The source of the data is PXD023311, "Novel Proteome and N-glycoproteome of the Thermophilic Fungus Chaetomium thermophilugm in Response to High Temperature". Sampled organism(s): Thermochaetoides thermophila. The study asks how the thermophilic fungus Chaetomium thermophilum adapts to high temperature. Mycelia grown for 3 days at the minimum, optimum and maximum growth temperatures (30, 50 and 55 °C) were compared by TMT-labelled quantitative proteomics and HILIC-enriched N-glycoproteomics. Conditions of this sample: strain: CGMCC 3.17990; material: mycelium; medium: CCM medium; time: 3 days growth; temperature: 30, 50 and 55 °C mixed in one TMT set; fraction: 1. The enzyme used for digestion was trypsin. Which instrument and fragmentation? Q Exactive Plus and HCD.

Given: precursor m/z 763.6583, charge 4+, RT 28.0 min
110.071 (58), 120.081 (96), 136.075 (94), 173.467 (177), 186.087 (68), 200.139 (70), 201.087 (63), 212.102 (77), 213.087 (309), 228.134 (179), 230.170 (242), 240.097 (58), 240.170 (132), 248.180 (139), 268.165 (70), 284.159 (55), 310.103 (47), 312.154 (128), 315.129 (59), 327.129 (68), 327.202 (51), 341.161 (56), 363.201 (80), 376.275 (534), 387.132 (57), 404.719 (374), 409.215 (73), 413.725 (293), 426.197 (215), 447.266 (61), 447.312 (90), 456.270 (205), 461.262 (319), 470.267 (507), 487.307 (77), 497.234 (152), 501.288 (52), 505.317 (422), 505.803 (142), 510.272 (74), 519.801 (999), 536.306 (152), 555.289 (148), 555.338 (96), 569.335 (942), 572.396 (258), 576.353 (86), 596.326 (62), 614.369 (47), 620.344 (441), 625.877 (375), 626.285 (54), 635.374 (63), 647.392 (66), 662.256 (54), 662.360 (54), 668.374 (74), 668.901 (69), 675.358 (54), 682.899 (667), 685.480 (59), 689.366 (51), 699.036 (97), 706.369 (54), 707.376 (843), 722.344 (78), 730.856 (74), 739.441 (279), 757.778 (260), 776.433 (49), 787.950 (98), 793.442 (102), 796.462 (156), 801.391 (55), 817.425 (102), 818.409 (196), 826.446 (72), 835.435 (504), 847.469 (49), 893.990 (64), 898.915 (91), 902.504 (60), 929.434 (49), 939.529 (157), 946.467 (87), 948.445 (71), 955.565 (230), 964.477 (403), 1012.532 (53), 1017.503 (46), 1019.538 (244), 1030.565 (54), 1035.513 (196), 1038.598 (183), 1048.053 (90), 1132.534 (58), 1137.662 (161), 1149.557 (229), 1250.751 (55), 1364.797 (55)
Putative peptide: [TMT6plex]-MGHLGTIVVLNINPDVNAEQSDEK[TMT6plex], high, 99%
Modifications: a TMT 6/10/11-plex tag on the N-terminus and a TMT 6/10/11-plex tag on K24 | Mass error: -2.3 ppm | Cleavages seen: 20 of 23 | Protein: Eukaryotic translation initiation factor 3 subunit I (TIF34, G0S9H3) | Position in protein: 116-139
Matched peaks: immonium H at 110.071, int NA at 186.087, int LN-CO at 200.139, int AE at 201.087, int NP at 212.102, int PD at 213.087, int LN at 228.134, tag ion at 230.170, int PDV at 312.154, int NAE at 315.129, int NPD at 327.129, int VLN at 327.202, b5 2+ at 363.201, y1 at 376.275, b6-H2O 2+ at 404.719, y5-H2O 2+ at 409.215, b6 2+ at 413.725, int NPDV at 426.197, b7-H2O 2+ at 461.262, b7 2+ at 470.267, y2-H2O at 487.307, int PDVNA at 497.234, y2 at 505.317, b8 2+ at 519.801, b3 at 555.289, b9 2+ at 569.335, y3 at 620.344, b10 2+ at 625.877, b4 at 668.374, b11 2+ at 682.899, y4-H2O at 689.366, y4 at 707.376, y11-NH3 2+ at 722.344, y11 2+ at 730.856, b12 2+ at 739.441, b13-NH3 2+ at 787.950, b13 2+ at 796.462, y5-H2O at 817.425, y5-NH3 at 818.409, b6 at 826.446, y5 at 835.435, b15-NH3 2+ at 893.990, b15 2+ at 902.504, b7 at 939.529, y6-H2O at 946.467, y6 at 964.477, y7-H2O at 1017.503, y7 at 1035.513, b8 at 1038.598, y17-H2O 2+ at 1048.053, y8-NH3 at 1132.534, b9 at 1137.662, y8 at 1149.557, b10 at 1250.751, b11 at 1364.797